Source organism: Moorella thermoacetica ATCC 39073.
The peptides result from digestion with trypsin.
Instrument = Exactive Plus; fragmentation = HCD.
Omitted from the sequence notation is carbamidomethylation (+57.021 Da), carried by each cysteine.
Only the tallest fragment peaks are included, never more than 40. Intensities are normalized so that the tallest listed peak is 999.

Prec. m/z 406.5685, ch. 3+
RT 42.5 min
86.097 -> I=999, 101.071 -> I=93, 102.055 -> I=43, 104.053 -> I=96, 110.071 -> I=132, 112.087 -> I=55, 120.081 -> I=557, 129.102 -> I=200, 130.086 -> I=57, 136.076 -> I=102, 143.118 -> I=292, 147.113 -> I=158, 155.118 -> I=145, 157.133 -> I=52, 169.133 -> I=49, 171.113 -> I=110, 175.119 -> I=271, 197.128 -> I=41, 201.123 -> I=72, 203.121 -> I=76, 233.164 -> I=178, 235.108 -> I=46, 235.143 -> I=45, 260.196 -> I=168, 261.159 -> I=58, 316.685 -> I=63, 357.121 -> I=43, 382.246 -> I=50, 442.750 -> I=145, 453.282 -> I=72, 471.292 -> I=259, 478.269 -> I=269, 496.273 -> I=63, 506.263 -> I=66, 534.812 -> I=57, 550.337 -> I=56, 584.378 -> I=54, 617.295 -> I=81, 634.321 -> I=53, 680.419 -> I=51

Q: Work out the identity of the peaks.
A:
* 86.097 = L/I immonium
* 471.292 = b5
* 129.102 = y1-18
* 260.196 = y2
* 147.113 = y1
* 104.053 = M immonium
* 101.071 = Q immonium
* 617.295 = y5-17
* 453.282 = b5-18
* 506.263 = y4
* 130.086 = y1-17
* 584.378 = b6
* 634.321 = y5
* 382.246 = b4-18

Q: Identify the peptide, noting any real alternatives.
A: KGITALQMDIK (firm, 99%)